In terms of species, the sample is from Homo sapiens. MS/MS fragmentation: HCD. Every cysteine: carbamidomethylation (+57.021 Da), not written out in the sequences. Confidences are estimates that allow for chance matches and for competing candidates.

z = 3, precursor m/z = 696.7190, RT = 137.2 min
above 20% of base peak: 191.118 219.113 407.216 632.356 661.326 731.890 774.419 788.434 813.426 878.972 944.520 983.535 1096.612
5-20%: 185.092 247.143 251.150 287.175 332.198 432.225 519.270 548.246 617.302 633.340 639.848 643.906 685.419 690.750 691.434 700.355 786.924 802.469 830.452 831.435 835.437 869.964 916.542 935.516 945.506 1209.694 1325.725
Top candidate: FALPSPQ[Deamidated]HILGLPVGQHIY (prob. 0.99)
PTMs: deamidation on Q7
Chemical formula: C100H150N24O25
Monoisotopic mass: 2087.1204 Da
Cleavages seen: 10 of 18
Protein match: NADH-cytochrome b5 reductase 3 (CYB5R3, P00387)
Position in protein: 62-80
Measured neutral mass: 2087.135 Da
Residues whose order the peaks leave open: F1-A2, P6-H8, G11-L12, P13-V14, G15-Q16, H17-Y19
Matched peaks:
y3 432.225
y5 617.302
y7 813.426
y7++ 407.216
y9 983.535
y10 1096.612
y11 1209.694
y14++ 786.924
y15++ 830.452
y16++ 878.972
y17++ 935.516
b2 219.113
b3 332.198
y16-H2O++ 869.964
b18-NH3++ 945.506
a2 191.118
internal PS 185.092
internal HI 251.150
internal PVGQH 519.270
internal PSPQ[Deamidated]H 548.246
internal PVGQHI 632.356
internal PSPQ[Deamidated]HI 661.326